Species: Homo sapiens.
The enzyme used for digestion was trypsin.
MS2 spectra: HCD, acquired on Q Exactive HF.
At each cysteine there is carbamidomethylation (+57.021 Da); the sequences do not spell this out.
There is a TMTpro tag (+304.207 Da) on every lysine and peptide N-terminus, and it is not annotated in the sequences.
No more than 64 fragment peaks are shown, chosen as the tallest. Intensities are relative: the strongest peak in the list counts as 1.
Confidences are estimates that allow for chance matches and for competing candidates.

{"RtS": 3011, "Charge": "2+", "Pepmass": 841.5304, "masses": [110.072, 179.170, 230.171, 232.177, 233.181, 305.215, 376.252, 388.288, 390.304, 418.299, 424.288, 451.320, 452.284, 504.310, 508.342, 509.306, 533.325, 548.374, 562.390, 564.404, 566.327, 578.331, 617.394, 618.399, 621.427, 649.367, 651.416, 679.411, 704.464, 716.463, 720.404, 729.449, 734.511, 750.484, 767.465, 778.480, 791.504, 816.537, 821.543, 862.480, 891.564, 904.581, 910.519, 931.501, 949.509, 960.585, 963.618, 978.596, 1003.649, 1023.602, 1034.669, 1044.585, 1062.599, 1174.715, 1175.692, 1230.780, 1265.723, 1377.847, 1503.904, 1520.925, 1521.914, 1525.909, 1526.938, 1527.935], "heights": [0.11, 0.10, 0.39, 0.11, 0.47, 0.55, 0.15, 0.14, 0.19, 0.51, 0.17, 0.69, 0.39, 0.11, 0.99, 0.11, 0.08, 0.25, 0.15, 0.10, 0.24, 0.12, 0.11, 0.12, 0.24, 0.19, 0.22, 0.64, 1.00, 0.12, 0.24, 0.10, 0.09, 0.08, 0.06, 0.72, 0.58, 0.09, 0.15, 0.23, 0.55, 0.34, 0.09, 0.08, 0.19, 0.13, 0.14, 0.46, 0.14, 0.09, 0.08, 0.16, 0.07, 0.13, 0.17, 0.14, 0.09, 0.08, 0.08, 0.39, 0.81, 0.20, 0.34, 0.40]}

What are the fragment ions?
305.215 (whole tag), 424.288 (a1+), 451.320 (y1+), 452.284 (b1+), 508.342 (y2+), 509.306 (b2+), 566.327 (b3+), 651.416 (a4+), 679.411 (b4+), 704.464 (y4+), 750.484 (a5+), 778.480 (b5+), 791.504 (y5+), 891.564 (b6+), 904.581 (y6+), 960.585 (b7-H2O+), 978.596 (b7+), 1003.649 (y7+), 1174.715 (b9+), 1230.780 (y10+)

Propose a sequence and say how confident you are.
#1 FGGLVLSPVGK - 99%

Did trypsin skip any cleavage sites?
Zero missed sites.